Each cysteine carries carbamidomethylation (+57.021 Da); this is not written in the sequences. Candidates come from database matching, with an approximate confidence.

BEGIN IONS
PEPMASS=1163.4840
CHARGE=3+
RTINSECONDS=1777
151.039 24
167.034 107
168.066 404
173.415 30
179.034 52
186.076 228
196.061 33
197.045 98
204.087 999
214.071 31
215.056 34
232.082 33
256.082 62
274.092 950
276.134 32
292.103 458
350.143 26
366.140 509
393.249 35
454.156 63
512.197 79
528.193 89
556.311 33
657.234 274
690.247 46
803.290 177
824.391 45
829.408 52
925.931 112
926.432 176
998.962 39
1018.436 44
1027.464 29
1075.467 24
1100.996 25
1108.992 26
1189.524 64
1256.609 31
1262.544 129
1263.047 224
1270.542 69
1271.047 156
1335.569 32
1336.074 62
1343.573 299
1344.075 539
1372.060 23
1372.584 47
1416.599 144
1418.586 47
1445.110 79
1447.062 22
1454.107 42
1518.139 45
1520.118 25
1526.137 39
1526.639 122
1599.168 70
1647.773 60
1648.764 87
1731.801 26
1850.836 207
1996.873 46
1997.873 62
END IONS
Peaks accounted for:
y3 +FVK 393.249
y4 +Y 556.311
y7 +GSE 829.408
y8-NH3 926.432
b10-NH3 1075.467
HexNAc-2H2O 168.066
HexNAc-H2O 186.076
HexNAc 204.087
NeuAc-H2O 274.092
NeuAc 292.103
HexHexNAc 366.140
HexHexNAcFuc 512.197
Hex2HexNAc 528.193
HexHexNAcNeuAc 657.234
Y0(2+) 824.391
Y1(2+) 925.931
Y1+Fuc(2+) 998.962
Y2(2+) 1027.464
Y4(2+) 1189.524
Y5(2+) 1270.542
Y0 1647.773
Y1 1850.836
int(FQ) 276.134
Y5(2+)+i 1271.047
Y0+i 1648.764
Peptide matches:
  LAFQNMNGSEYFVK carrying about 1841 Da of N-glycan of unsettled composition, 0.90
Observed mass: 3487.430 Da

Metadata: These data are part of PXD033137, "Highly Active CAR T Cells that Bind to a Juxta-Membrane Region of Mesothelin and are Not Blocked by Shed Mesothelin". Taxonomy: Homo sapiens. Sample details: extract: anti-MSLN affinity-purified shed MSLN, trypsin digest; fraction: fraction 4. Protease used: trypsin. Data were collected on Orbitrap Fusion.